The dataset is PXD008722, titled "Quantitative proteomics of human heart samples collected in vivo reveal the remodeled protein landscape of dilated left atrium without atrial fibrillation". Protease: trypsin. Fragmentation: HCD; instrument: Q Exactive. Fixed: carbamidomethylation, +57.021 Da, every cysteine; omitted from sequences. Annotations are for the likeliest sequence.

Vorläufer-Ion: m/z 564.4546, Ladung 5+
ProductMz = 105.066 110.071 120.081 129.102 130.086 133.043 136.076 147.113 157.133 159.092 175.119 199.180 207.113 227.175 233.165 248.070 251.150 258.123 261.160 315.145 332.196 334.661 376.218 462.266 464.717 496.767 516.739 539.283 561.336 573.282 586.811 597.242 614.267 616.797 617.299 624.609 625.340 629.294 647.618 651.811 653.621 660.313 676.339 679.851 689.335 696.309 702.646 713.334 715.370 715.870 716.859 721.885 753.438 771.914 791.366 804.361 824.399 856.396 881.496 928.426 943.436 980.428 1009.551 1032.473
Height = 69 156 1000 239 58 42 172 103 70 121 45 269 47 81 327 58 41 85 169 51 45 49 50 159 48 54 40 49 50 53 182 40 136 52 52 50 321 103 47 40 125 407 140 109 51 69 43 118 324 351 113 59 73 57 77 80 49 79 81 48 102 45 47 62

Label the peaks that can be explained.
mz,ion
110.071,imm. H
120.081,imm. F
129.102,y1-H2O
130.086,y1-NH3
133.043,imm. C(cam)
136.076,imm. Y
147.113,y1
159.092,imm. W
315.145,b2
376.218,y3
464.717,y7^2
539.283,y4
597.242,b5-NH3
614.267,b5
624.609,y15^3
653.621,y16^3
676.339,y5
696.309,b6-NH3
702.646,y17^3
713.334,b6
791.366,y6
804.361,y13-NH3^2
824.399,y14-CH4SO^2
856.396,y14^2
928.426,y7

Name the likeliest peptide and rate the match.
- WQQGNVFSCSVM(ox)HEALHN(deam)HYTQK | 0.95

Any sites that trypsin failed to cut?
None.

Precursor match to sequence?
A theoretical m/z of 564.4550 puts the error at -0.8 ppm.

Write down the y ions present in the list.
y1, y3, y4, y5, y6, y7, y14, y15, y16 and y17.